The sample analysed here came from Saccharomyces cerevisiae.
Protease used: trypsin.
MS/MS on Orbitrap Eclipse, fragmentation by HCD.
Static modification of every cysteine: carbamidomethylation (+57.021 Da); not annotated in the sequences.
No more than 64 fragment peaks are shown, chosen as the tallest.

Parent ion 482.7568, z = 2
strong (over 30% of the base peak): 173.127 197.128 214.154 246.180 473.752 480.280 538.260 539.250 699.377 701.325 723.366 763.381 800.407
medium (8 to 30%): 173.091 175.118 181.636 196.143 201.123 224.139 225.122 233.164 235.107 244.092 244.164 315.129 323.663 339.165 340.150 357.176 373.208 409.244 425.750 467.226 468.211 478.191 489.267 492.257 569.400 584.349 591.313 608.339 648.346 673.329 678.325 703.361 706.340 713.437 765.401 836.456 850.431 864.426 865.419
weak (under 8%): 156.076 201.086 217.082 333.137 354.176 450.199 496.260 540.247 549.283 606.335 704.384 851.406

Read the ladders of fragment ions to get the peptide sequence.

Given a precursor m/z of 482.7568 and a charge of 2+, the neutral mass equals 963.499 Da.

Take water plus a proton (19.018) as the start and read the y series from the C-terminus:
y2 246.180: +227.162 = a gap that may be K + V (this step gives no order)
y3 409.244: +163.064 = Y
y4 480.280: +71.036 = A
y5 608.339: +128.059 = Q
y6 723.366: +115.027 = D
y7 836.456: +113.090 = L/I
Gap between the last y ion and the whole peptide (MH+): 128.05 = Q

These steps get as far as QLDQAY(227.162 Da), leaving the gaps open. Leu and Ile weigh the same, so both are written L.

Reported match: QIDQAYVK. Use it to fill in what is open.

227.162: VK, 227.163 by calculation
The peptide's calculated mass is 963.503 Da.

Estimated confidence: very strong, 99%
Peaks accounted for: 214.154 (a2), 224.139 (b2-H2O), 225.122 (b2-NH3), 235.107 (internal AY), 244.092 (internal DQ), 246.180 (y2), 315.129 (internal DQA), 339.165 (b3-H2O), 340.150 (b3-NH3), 357.176 (b3), 409.244 (y3), 467.226 (b4-H2O), 468.211 (b4-NH3), 473.752 (prec-H2O++), 478.191 (internal DQAY), 480.280 (y4), 538.260 (b5-H2O), 539.250 (b5-NH3), 591.313 (y5-NH3), 608.339 (y5), 701.325 (b6-H2O), 706.340 (y6-NH3), 723.366 (y6), 836.456 (y7)